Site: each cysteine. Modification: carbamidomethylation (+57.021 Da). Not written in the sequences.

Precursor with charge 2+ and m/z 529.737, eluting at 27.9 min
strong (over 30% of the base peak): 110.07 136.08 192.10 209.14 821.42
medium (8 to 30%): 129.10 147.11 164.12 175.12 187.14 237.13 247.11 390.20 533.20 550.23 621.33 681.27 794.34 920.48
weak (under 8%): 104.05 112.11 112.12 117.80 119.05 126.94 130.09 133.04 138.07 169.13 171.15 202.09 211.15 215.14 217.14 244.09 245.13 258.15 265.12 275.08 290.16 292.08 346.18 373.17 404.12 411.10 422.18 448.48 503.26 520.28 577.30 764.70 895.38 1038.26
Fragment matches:
y1 +K: 147.11
y3 +NE: 390.20
y4 +C: 550.23
y5 +M: 681.27
b2 +YT: 265.12
y1-H2O: 129.10
y1-NH3: 130.09
y2-H2O: 258.15
y3-NH3: 373.17
y4-NH3: 533.20
b2-H2O: 247.11
int TLM: 346.18
int CNE: 404.12
M immonium: 104.05
C(cam) immonium: 133.04
Y immonium: 136.08
Candidates, best first:
1) YTLMCNEK [99%]
Elemental formula: C44H71N11O15S2 | Explained intensity: 34% | Bond coverage: 5 of 7 | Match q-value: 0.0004 | Source protein: aminomethyltransferase (gcvT, S5ZVJ4) | Measured neutral mass: 1057.459 Da | Order taken from the database: Y1-T2, N6-E7

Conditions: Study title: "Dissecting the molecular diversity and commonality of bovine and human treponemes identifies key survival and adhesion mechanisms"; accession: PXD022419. The protease used was trypsin. Instrument | Q Exactive.